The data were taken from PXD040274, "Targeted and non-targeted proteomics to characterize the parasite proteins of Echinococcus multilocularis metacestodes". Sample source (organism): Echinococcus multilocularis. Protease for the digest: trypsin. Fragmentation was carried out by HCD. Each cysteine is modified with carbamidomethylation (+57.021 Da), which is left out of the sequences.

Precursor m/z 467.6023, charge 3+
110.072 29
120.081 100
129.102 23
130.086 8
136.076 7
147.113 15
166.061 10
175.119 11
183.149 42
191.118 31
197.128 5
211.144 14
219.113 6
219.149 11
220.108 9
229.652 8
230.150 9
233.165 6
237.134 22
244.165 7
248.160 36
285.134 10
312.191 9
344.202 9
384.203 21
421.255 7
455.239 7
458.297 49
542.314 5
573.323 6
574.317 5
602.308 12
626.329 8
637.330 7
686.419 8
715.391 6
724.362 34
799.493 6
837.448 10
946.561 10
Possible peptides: {"AFVHFILDPITK": "99%"}
Formula: C69H105N15O16
Precursor error: -0.9 ppm
Explained intensity: 77%
Bond coverage: 9 of 11
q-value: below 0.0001
Protein match: Elongation factor 2 (EmuJ_000865300, A0A068Y960)
Organism: Echinococcus multilocularis
Precursor neutral mass: 1399.785 Da
Residues the ladder does not order: A1-F2, P9-I10
Peaks accounted for:
imm. H: 110.072
imm. F: 120.081
y1-H2O: 129.102
y1-NH3: 130.086
y1: 147.113
internal PI-CO: 183.149
a2: 191.118
internal PI: 211.144
b2: 219.113
y4^2+: 229.652
y2-H2O: 230.150
internal VH: 237.134
y2: 248.160
internal HF: 285.134
internal PIT: 312.191
internal FVH: 384.203
b4: 455.239
y4: 458.297
y9^2+: 542.314
y5: 573.323
a5: 574.317
b5: 602.308
b6: 715.391
y7: 799.493
y8: 946.561